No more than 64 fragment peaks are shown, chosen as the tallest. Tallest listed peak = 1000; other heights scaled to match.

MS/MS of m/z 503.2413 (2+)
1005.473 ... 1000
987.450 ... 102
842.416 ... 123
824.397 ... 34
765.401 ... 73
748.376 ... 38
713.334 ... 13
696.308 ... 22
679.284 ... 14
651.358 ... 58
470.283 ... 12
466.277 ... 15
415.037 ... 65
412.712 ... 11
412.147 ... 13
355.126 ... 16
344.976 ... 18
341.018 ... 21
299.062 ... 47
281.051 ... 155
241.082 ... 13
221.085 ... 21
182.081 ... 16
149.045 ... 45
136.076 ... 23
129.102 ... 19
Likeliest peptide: (-17.03)-QENGQRKY
Confidence: 0.99
Modified residues: cyclisation to pyroglutamate on the N-terminus; Molecular formula: C42H64N14O15; Error: +0.5 ppm; Intensity explained: 67%; Bond coverage: 6 of 7; Residues the ladder does not order: Q1-E2
Identified fragments:
- imm Y, 136.08
- y1, 182.08
- b2, 241.08
- b3, 355.13
- b4, 412.15
- y3, 466.28
- y5, 651.36
- b6-17, 679.28
- b6, 696.31
- y6-17, 748.38
- y6, 765.40
- b7, 824.40
- prec, 1005.47

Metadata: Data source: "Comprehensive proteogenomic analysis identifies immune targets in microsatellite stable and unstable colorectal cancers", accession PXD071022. Sample species: Homo sapiens. Conditions of this sample: material: primary tumor tissue (colon); clinical group: colorectal adenocarcinoma; extract: HLA class I peptides (W6/32 immunoprecipitation). The peptides were not produced by a protease digestion step. What were the spectra measured on? Orbitrap Ascend.